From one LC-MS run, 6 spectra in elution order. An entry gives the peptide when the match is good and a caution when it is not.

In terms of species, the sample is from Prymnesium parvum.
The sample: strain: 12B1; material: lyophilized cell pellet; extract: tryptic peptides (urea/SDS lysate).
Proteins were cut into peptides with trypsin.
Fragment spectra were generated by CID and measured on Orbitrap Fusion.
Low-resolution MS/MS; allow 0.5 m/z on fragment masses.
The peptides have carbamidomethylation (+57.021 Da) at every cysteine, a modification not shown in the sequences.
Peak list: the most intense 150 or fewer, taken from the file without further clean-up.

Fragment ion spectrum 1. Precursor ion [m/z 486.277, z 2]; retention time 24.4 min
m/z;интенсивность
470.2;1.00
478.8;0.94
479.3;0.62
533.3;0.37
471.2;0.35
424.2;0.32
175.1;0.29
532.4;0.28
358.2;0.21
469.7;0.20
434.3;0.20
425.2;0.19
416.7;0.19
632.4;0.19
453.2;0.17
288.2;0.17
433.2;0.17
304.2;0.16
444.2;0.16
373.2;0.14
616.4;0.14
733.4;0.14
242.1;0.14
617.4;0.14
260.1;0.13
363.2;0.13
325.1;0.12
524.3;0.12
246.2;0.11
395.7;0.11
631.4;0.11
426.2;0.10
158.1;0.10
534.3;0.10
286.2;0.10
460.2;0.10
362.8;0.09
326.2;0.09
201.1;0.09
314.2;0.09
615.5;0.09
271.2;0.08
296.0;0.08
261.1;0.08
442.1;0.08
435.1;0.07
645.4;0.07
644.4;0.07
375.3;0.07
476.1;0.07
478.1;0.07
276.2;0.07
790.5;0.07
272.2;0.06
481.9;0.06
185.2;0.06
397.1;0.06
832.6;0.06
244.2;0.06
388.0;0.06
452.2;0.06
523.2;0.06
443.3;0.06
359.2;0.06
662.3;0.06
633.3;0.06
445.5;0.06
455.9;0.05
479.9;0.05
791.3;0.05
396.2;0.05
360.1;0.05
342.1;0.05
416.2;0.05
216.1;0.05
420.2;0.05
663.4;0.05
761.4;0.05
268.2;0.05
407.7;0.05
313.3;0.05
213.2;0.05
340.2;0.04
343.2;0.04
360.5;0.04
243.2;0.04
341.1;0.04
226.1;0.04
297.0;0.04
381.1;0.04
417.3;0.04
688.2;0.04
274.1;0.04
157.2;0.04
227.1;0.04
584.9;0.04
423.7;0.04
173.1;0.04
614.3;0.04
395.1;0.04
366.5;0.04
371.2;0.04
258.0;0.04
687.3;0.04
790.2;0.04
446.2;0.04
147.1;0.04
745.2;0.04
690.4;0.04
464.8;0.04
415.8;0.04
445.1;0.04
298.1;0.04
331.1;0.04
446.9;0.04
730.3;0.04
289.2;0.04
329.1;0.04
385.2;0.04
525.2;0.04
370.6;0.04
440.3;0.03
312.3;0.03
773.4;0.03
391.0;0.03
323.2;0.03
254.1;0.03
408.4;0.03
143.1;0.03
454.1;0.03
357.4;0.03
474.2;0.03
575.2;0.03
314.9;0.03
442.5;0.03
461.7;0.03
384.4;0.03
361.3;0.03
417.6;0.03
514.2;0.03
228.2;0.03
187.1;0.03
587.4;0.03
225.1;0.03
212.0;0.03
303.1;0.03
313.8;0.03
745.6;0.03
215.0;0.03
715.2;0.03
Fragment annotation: y1 +R at 175.1 | y2 +L at 288.2 | b2 +AL at 185.2 | b3 +G at 242.1 | b5 +ID at 470.2 | y1-NH3 at 158.1 | y2-NH3 at 271.2 | b5-H2O at 452.2 | b5 M+1 at 471.2
Match: ALGIDDVLR
Assignment confidence: favoured
Other candidates: nothing close

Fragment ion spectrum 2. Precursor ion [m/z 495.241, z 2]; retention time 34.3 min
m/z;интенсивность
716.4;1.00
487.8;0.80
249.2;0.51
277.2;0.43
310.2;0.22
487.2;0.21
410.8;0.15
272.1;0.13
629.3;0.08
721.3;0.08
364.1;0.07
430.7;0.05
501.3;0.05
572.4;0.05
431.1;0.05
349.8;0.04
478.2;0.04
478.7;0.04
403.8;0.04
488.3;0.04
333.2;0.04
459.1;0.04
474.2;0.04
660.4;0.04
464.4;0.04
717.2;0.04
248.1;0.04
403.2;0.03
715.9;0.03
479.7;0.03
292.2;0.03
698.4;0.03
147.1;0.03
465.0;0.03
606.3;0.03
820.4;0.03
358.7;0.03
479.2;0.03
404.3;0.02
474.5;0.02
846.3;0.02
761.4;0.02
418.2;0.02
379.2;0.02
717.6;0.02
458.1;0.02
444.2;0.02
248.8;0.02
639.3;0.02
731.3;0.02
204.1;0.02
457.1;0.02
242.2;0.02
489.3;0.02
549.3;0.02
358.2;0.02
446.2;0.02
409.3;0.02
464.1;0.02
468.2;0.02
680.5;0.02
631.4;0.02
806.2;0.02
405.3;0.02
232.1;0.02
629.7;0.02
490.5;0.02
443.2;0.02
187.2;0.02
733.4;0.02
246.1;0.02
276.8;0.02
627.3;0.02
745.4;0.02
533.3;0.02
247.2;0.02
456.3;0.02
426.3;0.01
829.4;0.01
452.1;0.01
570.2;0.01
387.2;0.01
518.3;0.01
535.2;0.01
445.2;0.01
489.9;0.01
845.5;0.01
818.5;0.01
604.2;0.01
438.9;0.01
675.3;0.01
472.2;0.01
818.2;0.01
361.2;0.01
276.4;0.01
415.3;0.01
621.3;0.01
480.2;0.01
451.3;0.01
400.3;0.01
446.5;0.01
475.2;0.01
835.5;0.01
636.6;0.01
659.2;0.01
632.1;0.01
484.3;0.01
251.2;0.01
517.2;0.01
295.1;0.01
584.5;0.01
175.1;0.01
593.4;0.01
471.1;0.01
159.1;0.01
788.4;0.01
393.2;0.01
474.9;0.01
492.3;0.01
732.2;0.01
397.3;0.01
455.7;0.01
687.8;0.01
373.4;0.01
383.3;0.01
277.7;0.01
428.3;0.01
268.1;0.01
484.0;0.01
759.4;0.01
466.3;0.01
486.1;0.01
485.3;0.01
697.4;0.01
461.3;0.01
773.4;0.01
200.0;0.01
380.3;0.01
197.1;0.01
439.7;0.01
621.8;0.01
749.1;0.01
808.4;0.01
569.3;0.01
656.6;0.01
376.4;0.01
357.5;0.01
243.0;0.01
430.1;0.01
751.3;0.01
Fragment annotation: no ion series assigned
Match: unknown

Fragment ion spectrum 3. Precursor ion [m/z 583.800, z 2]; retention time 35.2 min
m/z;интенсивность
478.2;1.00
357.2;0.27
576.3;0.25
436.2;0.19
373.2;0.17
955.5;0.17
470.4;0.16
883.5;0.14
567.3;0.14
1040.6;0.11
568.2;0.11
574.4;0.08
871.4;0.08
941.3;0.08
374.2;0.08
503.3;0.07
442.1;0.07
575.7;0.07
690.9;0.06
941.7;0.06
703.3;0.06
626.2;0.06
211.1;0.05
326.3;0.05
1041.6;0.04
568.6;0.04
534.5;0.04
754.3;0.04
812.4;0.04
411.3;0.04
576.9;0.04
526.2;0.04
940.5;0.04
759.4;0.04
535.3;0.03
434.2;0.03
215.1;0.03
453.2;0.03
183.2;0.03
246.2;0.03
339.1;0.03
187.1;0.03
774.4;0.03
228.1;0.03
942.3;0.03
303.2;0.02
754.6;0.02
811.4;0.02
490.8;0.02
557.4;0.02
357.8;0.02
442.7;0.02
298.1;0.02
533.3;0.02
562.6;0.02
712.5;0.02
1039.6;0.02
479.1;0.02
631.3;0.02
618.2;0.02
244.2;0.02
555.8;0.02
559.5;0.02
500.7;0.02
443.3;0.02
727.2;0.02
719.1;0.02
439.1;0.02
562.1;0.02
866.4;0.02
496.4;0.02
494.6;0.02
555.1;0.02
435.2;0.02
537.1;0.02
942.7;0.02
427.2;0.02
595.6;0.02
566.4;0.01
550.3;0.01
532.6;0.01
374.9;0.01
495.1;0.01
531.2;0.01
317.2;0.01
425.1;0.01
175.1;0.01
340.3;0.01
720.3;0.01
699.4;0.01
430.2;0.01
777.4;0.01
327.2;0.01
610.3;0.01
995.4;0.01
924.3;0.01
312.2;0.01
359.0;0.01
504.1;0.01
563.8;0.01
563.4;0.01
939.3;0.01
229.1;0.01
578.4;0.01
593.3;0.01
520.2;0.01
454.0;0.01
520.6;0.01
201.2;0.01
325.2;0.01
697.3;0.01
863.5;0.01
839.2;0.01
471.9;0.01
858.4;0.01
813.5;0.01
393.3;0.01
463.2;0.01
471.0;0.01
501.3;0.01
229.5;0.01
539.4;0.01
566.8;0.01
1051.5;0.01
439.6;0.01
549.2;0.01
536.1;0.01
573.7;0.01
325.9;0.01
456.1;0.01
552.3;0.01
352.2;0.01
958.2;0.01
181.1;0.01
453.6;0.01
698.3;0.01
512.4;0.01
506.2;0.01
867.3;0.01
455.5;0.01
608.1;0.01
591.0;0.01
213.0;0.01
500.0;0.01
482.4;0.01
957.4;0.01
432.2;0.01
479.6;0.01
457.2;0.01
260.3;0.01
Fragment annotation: no ion series assigned
Match: no reliable match

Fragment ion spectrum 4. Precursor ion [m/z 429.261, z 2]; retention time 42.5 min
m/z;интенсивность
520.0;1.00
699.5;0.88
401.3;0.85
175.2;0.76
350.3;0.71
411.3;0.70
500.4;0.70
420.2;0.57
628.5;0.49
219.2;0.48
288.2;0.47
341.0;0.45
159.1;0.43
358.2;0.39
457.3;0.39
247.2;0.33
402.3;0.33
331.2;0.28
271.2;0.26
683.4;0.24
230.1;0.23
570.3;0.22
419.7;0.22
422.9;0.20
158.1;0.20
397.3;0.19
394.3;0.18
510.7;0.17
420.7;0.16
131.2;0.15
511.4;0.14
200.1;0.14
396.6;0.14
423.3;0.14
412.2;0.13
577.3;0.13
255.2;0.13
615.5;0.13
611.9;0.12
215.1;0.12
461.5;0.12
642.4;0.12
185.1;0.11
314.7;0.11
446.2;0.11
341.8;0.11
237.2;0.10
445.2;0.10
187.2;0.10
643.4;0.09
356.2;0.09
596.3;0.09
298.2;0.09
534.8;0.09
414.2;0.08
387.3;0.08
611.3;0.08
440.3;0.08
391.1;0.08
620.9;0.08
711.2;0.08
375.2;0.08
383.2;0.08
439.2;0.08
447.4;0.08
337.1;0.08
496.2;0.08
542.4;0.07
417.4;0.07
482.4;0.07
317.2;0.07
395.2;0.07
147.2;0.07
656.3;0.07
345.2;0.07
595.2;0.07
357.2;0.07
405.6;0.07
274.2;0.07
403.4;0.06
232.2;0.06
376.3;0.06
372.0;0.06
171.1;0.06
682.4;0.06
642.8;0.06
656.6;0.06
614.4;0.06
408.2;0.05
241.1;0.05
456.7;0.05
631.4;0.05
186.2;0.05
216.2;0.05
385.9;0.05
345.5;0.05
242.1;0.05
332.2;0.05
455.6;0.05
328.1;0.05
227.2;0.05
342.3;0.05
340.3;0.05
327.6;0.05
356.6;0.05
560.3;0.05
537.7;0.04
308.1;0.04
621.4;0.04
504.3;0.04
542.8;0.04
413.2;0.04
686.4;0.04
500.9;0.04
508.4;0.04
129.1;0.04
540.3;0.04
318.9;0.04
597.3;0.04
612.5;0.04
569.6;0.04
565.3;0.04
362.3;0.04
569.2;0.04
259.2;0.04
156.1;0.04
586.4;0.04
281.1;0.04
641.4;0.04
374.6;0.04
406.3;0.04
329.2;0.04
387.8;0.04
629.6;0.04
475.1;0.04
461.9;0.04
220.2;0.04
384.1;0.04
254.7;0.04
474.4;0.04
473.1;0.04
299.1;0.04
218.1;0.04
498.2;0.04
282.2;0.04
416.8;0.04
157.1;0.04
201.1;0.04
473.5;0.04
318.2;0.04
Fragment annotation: y1 +R at 175.2 | y2 +L at 288.2 | y3 +I at 401.3 | y4 +V at 500.4 | y5 +Q at 628.5 | y5^2 at 314.7 | y6 +A at 699.5 | y6^2 at 350.3 | b2 +SA at 159.1 | b3 +A at 230.1 | b4 +Q at 358.2 | b5 +V at 457.3 | b6 +I at 570.3 | b7 +L at 683.4 | y1-NH3 at 158.1 | y2-NH3 at 271.2 | b5-H2O at 439.2 | b5-NH3 at 440.3 | a2 at 131.2 | prec-H2O^2 at 420.2 | y3 M+1 at 402.3 | y5 M+1 at 629.6
Match: SAAQVILR
Assignment confidence: secure
Other candidates: nothing close
Modifications: none | Molecular formula: C37H68N12O11 | Explained intensity: 42%

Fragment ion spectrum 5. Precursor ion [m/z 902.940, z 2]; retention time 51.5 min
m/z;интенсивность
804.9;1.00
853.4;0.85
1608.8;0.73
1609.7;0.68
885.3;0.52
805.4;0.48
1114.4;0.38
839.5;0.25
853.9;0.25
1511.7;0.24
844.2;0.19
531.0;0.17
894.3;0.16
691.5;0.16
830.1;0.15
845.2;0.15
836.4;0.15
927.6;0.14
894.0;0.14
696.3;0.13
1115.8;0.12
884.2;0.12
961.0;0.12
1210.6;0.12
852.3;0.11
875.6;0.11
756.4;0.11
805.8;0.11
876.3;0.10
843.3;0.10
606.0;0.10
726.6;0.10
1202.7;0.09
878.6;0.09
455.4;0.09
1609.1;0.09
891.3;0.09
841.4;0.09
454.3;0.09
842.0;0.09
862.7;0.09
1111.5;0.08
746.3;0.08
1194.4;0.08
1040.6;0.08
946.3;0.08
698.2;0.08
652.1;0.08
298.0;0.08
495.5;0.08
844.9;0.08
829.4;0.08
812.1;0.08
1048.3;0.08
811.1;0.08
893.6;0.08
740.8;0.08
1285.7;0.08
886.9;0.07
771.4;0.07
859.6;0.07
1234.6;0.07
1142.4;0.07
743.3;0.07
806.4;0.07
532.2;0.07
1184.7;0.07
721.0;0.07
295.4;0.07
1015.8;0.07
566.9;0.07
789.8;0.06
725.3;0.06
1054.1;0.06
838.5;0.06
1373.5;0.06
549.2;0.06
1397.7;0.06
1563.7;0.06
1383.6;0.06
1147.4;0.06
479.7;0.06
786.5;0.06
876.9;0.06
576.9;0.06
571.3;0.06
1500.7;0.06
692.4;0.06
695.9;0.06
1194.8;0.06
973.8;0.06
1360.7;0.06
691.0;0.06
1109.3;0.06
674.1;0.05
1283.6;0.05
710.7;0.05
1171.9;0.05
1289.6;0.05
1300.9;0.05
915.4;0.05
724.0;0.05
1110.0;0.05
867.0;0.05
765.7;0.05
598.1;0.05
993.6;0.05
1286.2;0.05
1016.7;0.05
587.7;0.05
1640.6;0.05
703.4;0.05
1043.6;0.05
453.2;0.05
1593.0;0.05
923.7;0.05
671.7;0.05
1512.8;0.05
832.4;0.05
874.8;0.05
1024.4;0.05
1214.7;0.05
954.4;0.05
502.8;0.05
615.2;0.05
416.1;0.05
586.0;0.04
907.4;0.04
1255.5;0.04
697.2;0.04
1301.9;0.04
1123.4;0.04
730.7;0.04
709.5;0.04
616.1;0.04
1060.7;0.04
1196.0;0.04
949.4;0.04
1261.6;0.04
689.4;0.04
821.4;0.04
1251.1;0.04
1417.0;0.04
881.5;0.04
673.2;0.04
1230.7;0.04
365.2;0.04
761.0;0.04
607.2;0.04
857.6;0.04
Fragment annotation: no ion series assigned
Match: unknown

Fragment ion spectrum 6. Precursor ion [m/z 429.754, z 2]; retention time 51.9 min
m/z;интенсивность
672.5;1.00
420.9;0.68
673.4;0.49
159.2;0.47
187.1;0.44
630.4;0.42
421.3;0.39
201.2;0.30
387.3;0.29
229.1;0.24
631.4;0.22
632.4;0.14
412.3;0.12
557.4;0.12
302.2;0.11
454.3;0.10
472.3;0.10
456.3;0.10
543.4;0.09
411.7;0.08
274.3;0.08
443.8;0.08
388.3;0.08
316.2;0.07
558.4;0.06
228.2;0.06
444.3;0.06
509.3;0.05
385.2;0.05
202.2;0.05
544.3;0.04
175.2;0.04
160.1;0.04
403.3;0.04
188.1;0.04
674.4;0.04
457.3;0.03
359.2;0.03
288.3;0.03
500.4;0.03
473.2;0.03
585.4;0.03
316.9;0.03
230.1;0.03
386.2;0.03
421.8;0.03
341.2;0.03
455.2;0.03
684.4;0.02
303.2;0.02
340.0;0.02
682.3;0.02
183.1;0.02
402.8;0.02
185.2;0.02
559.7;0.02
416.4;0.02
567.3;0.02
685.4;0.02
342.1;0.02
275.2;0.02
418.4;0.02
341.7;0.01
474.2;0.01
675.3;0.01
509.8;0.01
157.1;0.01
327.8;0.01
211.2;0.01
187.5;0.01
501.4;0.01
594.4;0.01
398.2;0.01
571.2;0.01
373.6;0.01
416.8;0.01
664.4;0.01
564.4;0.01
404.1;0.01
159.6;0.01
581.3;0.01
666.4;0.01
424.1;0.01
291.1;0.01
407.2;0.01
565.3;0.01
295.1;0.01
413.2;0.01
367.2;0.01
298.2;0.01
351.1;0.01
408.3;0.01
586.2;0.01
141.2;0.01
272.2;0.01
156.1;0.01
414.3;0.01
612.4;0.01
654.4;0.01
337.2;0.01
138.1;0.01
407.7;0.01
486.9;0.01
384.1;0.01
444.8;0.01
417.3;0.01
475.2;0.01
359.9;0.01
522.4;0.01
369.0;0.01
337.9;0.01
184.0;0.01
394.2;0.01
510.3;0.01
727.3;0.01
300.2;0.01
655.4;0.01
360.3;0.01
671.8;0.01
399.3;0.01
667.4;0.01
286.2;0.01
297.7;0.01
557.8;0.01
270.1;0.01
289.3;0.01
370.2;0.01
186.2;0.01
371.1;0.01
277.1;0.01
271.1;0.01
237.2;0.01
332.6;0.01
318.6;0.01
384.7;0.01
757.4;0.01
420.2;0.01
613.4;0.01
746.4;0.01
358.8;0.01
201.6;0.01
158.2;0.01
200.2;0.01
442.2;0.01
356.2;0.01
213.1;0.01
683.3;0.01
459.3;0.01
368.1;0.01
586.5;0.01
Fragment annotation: y1 +R at 175.2 | y3 +IV at 387.3 | y4 +I at 500.4 | y5 +G at 557.4 | y6 +D at 672.5 | b2 +SV at 187.1 | b3 +D at 302.2 | b4 +G at 359.2 | b5 +I at 472.3 | b6 +I at 585.4 | b7 +V at 684.4 | b4-H2O at 341.2 | b5-H2O at 454.3 | a2 at 159.2 | a5 at 444.3 | prec-H2O^2 at 420.9 | y3 M+1 at 388.3 | b5-H2O M+1 at 455.2 | b5 M+1 at 473.2 | y4 M+1 at 501.4 | b6 M+1 at 586.2 | y6 M+1 at 673.4
Match: SVDGIIVR
Assignment confidence: secure
Other candidates: nothing close
Modifications: none | Molecular formula: C37H67N11O12 | Explained intensity: 52%